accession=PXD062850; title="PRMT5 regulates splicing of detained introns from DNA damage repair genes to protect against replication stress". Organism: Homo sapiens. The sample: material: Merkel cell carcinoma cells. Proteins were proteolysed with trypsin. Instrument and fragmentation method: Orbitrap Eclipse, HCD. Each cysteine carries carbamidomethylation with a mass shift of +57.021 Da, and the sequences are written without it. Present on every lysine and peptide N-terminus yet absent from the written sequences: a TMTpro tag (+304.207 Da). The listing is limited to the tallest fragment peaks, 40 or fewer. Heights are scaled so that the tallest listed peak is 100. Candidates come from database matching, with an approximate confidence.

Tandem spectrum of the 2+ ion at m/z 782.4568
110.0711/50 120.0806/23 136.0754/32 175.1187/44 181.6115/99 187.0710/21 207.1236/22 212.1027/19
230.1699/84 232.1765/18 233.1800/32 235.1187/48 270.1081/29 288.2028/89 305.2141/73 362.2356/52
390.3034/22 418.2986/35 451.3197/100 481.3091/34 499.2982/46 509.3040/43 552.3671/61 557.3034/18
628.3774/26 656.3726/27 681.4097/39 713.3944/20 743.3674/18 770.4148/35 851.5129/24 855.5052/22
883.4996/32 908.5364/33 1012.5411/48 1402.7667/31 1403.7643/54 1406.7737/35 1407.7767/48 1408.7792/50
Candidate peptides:
  GFFGGLETK | 0.99
PTMs: only the fixed ones; Calculated mass: 1562.8954 Da; Error: +2.3 ppm; Neutral mass: 1562.899 Da; Order not shown by the fragments: none
Peak annotations: Imm-F = 120.0806 | tag ion = 305.2141 | b1 = 362.2356 | y1 = 451.3197 | a2 = 481.3091 | b2 = 509.3040 | y2 = 552.3671 | a3 = 628.3774 | b3 = 656.3726 | y3 = 681.4097 | b4 = 713.3944 | b5 = 770.4148 | y5 = 851.5129 | a6 = 855.5052 | b6 = 883.4996 | y6 = 908.5364 | b7 = 1012.5411